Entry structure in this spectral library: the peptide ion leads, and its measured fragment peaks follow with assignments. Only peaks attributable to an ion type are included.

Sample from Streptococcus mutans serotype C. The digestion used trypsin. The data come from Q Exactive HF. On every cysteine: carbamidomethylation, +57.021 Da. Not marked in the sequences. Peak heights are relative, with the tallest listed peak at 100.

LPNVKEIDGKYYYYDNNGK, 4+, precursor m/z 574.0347
```text
184.108 / 14% "internal PN-CO"
186.123 / 56% "y2-H2O+"
204.133 / 28% "y2+"
212.103 / 100% "internal PN"
299.139 / 36% "internal YY-CO"
301.152 / 12% "y3-NH3+"
311.172 / 46% "internal PNV"
318.177 / 13% "y3+"
327.133 / 16% "internal YY"
415.192 / 21% "y4-NH3+"
432.219 / 46% "y4+"
547.247 / 82% "y5+"
692.821 / 13% "y11++"
693.288 / 14% "y6-NH3+"
710.308 / 95% "y6+"
873.367 / 92% "y7+"
1036.431 / 85% "y8+"
1199.497 / 44% "y9+"
```
Estimated probability: 99%

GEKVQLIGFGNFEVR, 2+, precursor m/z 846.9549
```text
120.080 / 7% "imm(F)"
159.077 / 4% "a2+"
175.119 / 18% "y1+"
228.135 / 5% "internal VQ"
242.149 / 3% "internal QL"
274.187 / 18% "y2+"
297.155 / 10% "b3-H2O+"
315.166 / 5% "b3+"
341.220 / 6% "internal VQL"
355.235 / 4% "internal QLI"
386.241 / 4% "a4+"
396.225 / 22% "b4-H2O+"
414.234 / 38% "b4+"
542.296 / 6% "b5+"
627.382 / 4% "a6+"
655.377 / 13% "b6+"
721.359 / 14% "y6+"
768.459 / 6% "b7+"
868.430 / 19% "y7+"
908.418 / 4% "y8-NH3+"
925.450 / 100% "y8+"
1038.532 / 80% "y9+"
1151.620 / 57% "y10+"
1279.677 / 68% "y11+"
1378.738 / 28% "y12+"
```
Estimated probability: 99%